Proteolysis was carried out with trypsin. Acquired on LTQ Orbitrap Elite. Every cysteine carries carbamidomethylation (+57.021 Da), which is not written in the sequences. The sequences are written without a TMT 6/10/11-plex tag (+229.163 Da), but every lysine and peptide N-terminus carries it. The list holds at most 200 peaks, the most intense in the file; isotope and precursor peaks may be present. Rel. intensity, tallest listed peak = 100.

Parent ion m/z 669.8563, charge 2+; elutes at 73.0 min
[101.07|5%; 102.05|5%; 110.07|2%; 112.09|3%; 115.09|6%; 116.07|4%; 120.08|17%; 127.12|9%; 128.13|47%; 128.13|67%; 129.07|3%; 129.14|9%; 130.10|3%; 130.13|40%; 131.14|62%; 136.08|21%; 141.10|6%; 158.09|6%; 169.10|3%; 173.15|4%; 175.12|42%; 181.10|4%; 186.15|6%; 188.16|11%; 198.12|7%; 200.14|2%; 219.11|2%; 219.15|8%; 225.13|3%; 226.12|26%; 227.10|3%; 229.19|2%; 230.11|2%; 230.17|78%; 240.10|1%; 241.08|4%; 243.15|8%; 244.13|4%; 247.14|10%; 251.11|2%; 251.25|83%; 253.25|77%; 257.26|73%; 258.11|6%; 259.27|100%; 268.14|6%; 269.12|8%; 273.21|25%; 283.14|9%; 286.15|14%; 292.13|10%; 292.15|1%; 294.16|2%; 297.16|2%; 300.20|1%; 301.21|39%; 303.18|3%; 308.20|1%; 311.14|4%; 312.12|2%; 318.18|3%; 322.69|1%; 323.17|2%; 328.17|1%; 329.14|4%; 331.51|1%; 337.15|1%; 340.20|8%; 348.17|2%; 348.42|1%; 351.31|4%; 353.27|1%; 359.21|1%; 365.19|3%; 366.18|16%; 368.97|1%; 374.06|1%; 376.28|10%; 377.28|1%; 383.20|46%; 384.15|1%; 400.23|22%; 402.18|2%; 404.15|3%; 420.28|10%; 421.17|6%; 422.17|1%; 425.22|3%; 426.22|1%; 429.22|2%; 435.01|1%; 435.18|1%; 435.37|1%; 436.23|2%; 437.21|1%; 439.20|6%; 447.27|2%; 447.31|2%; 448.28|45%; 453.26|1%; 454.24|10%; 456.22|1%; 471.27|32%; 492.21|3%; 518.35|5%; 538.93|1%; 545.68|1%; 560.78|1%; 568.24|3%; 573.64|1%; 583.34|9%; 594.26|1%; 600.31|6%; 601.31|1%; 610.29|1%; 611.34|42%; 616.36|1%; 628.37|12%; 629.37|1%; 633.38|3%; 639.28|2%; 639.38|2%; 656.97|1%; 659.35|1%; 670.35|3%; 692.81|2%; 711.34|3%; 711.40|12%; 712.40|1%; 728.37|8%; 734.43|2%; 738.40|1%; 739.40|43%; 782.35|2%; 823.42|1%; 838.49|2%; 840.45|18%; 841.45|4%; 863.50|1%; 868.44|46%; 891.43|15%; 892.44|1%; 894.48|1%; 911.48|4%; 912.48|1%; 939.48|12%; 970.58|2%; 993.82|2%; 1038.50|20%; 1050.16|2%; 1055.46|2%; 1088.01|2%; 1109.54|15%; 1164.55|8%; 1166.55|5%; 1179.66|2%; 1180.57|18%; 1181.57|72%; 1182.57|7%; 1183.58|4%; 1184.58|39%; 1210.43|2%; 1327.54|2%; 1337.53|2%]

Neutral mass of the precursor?
Result 1337.698 Da; calc: (m/z − 1.00728) × 2.

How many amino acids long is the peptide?
9 residues in total.

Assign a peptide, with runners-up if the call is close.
{"AFYQEAPQR": "99%"}

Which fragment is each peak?
y1 175.12; y2 303.18; y3 400.23; y4 471.27; y5 600.31; y6 728.37; y7 891.43; y8 1038.50; b1 301.21; b2 448.28; b3 611.34; b4 739.40; b5 868.44; b6 939.48; y1-NH3 158.09; y2-NH3 286.15; y3-NH3 383.20; y4-H2O 453.26; y4-NH3 454.24; y6-NH3 711.34; y7-H2O^2 437.21; a1 273.21; a2 420.28; a3 583.34; a4 711.40; a5 840.45; a6 911.48; int. APQ 297.16; int. QEA-H2O 311.14; int. QEA 329.14; int. YQE 421.17; int. FYQ 439.20; int. YQEA 492.21; int. FYQE 568.24; immonium Q 101.07; immonium E 102.05; immonium R-NH3 112.09; immonium F 120.08; immonium Y 136.08; cleaved tag 230.17; reporter ion 127.12; reporter ion 128.13; reporter ion 128.13; reporter ion 129.14; reporter ion 130.13; reporter ion 131.14; int. YQE M+1 422.17; y5 M+1 601.31; a4 M+1 712.40; a5 M+1 841.45; y7 M+1 892.44; a6 M+1 912.48

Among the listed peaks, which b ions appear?
b1, b2, b3, b4, b5 and b6.

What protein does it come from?
Transglutaminase-like domain-containing protein (MGAL_10B086807, A0A8B6H439), residues 481 to 489.

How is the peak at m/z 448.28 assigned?
m/z 448.28 represents b2, namely the first 2 residues (AF), charge 1+.